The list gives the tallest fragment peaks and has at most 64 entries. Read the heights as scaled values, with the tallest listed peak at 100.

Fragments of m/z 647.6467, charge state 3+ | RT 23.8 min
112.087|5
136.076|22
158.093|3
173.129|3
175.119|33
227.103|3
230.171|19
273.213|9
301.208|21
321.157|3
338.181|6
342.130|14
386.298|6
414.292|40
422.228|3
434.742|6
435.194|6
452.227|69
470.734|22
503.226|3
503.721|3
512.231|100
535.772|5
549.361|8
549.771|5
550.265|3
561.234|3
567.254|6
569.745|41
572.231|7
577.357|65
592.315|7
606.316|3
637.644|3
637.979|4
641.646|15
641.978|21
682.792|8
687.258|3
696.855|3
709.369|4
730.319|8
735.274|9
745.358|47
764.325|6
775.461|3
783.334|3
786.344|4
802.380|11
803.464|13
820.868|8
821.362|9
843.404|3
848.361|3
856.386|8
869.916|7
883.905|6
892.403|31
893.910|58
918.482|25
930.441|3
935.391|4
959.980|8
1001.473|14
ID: [TMT6plex]-ALYPEDASIYDNYR, carrying a sodium ion in place of a proton (+21.982 Da) at an undetermined site [90%]
Protein match: Uncharacterized protein (CHLRE_17g708750v5, A0A2K3CPG2)
Position in protein: 293-306
Species: Chlamydomonas reinhardtii
Precursor neutral mass: 1939.918 Da
Fragment matches: 452.23 = y3 | 577.36 = b3 | 569.75 = y9(2+) | 414.29 = b2 | 175.12 = y1 | 136.08 = imm. Y | 301.21 = b1 | 641.98 = parent-NH3(3+) | 230.17 = whole tag | 641.65 = parent-H2O(3+) | 1001.47 = y8 | 273.21 = a1 | 730.32 = y5 | 549.36 = a3 | 820.87 = y13(2+) | 682.79 = y11(2+) | 386.30 = a2 | 764.33 = y12(2+) | 338.18 = y2 | 567.25 = y4 | 112.09 = imm. R-NH3 | 158.09 = y1-NH3 | 227.10 = int PE | 321.16 = y2-NH3 | 843.40 = y6 | 930.44 = y7 | 561.23 = y9-NH3(2+)

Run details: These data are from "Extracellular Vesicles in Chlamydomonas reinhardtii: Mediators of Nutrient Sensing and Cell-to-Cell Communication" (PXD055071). Source organism: Chlamydomonas reinhardtii. Experimental condition: material: extracellular vesicles from culture medium. enzyme=trypsin. Instrument: Orbitrap Fusion; fragmentation: HCD.